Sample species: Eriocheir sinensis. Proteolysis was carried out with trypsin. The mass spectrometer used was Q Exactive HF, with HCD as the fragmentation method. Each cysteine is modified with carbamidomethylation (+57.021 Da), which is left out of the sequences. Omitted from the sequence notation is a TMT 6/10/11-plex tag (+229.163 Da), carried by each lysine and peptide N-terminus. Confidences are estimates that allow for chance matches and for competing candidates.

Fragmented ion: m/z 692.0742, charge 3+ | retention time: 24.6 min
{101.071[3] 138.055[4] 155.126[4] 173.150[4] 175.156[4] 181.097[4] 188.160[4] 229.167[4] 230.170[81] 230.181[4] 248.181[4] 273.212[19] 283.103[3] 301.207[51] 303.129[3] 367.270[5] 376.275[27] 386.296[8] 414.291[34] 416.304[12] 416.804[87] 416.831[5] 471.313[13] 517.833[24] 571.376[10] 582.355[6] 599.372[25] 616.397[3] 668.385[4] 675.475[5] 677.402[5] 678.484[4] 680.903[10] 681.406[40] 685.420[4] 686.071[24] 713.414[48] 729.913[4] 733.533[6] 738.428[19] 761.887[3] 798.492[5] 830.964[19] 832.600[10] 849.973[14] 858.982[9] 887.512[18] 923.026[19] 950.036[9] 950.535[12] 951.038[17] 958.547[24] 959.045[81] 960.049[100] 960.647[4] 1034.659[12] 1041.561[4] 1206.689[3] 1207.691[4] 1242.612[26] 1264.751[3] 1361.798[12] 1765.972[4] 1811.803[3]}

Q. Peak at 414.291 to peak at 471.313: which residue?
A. The spacing comes out at 57.022. That corresponds to glycine (G), residue mass 57.021.

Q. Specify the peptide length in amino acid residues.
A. Residue count: 13.

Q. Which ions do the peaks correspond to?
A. y1 +K 376.28 | y2 +K 733.53 | y2++ 367.27 | y3 +V 832.60 | y3++ 416.80 | y5 +SD 1034.66 | y5++ 517.83 | y6++ +E 582.36 | y7 +T 1264.75 | y8 +P 1361.80 | y8++ 681.41 | y9++ +N 738.43 | y11++ +GQ 830.96 | y12++ +L 887.51 | b1 +A 301.21 | b2 +L 414.29 | b3 +G 471.31 | b4 +Q 599.37 | b5 +N 713.41 | b10 1242.61 | b12++ +VK 849.97 | y9-NH3++ 729.91 | a1 273.21 | a2 386.30 | a4 571.38 | a5 685.42 | precursor-H2O+++ 686.07 | imm(Q) 101.07 | cleaved tag 230.17

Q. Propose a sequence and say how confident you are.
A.
  ALGQNPTESDVKK (confident, 99%)

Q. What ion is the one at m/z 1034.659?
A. Ion: y5. m/z: 1034.659. Corresponds to the last 5 residues (SDVKK), charge 1+.

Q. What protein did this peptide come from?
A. Myosin essential light chain (I6LKT3), residues 38 to 50.

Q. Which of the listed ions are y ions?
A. y1, y2, y3, y5, y6, y7, y8, y9, y11 and y12.